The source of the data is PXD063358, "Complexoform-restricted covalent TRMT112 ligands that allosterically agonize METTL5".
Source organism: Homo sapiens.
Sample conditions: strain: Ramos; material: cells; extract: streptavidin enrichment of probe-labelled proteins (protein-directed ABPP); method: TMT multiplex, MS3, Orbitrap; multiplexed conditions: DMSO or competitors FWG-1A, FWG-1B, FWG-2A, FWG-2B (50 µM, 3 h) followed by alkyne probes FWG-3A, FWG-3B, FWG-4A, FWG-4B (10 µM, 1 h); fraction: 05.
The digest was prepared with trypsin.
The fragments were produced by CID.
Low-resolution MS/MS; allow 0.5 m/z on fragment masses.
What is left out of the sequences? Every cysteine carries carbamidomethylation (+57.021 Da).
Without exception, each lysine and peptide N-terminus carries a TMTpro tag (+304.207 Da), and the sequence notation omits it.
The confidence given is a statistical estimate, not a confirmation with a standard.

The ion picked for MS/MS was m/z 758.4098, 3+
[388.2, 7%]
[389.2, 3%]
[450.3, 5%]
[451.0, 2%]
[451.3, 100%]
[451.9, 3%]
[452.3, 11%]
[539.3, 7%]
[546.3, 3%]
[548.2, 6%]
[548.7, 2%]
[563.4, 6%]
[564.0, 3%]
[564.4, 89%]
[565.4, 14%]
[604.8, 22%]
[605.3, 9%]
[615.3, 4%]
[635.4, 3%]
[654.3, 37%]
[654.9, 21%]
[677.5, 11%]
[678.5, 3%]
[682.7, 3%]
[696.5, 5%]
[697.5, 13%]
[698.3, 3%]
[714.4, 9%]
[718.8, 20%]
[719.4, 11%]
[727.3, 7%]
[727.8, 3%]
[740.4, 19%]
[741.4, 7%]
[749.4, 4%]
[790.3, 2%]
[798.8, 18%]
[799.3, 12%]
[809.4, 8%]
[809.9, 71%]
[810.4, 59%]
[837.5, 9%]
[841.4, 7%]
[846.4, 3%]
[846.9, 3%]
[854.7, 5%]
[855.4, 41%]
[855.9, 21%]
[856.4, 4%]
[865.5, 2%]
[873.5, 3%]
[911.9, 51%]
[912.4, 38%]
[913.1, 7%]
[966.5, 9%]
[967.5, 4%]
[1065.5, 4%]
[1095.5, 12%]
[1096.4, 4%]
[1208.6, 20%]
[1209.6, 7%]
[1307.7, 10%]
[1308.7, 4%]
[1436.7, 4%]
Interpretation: SEETNTEIVECILK (99%)
Modified residues: only the fixed ones
Molecular formula: C85[13C]14H167N19[15N]4O34S
Monoisotopic mass: 2272.2118 Da
Error: -1.8 ppm
Explained intensity: 56%
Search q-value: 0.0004
Protein's organism: Homo sapiens
Neutral mass: 2272.208 Da
Order taken from the database: S1-N5, T6-E7
Labelled peaks:
[388.2, 7%] (unknown)
[389.2, 3%] (unknown)
[450.3, 5%] (unknown)
[451.0, 2%] (unknown)
[451.3, 100%] (y1)
[451.9, 3%] (unknown)
[452.3, 11%] (unknown)
[539.3, 7%] (b7-H2O^2)
[546.3, 3%] (y2-H2O)
[548.2, 6%] (b7^2)
[548.7, 2%] (unknown)
[563.4, 6%] (unknown)
[564.0, 3%] (unknown)
[564.4, 89%] (y2)
[565.4, 14%] (y2+i)
[604.8, 22%] (b8^2)
[605.3, 9%] (unknown)
[615.3, 4%] (unknown)
[635.4, 3%] (unknown)
[654.3, 37%] (b9^2 or y8^2)
[654.9, 21%] (unknown)
[677.5, 11%] (y3)
[678.5, 3%] (y3+i)
[682.7, 3%] (unknown)
[696.5, 5%] (unknown)
[697.5, 13%] (unknown)
[698.3, 3%] (unknown)
[714.4, 9%] (unknown)
[718.8, 20%] (b10^2)
[719.4, 11%] (unknown)
[727.3, 7%] (unknown)
[727.8, 3%] (unknown)
[740.4, 19%] (unknown)
[741.4, 7%] (unknown)
[749.4, 4%] (unknown)
[790.3, 2%] (unknown)
[798.8, 18%] (b11^2)
[799.3, 12%] (unknown)
[809.4, 8%] (unknown)
[809.9, 71%] (unknown)
[810.4, 59%] (unknown)
[837.5, 9%] (y4)
[841.4, 7%] (unknown)
[846.4, 3%] (b12-H2O^2)
[846.9, 3%] (unknown)
[854.7, 5%] (unknown)
[855.4, 41%] (b12^2)
[855.9, 21%] (unknown)
[856.4, 4%] (unknown)
[865.5, 2%] (b5)
[873.5, 3%] (unknown)
[911.9, 51%] (b13^2)
[912.4, 38%] (unknown)
[913.1, 7%] (unknown)
[966.5, 9%] (y5)
[967.5, 4%] (y5+i)
[1065.5, 4%] (y6)
[1095.5, 12%] (b7)
[1096.4, 4%] (b7+i)
[1208.6, 20%] (b8)
[1209.6, 7%] (b8+i)
[1307.7, 10%] (b9 or y8)
[1308.7, 4%] (unknown)
[1436.7, 4%] (b10)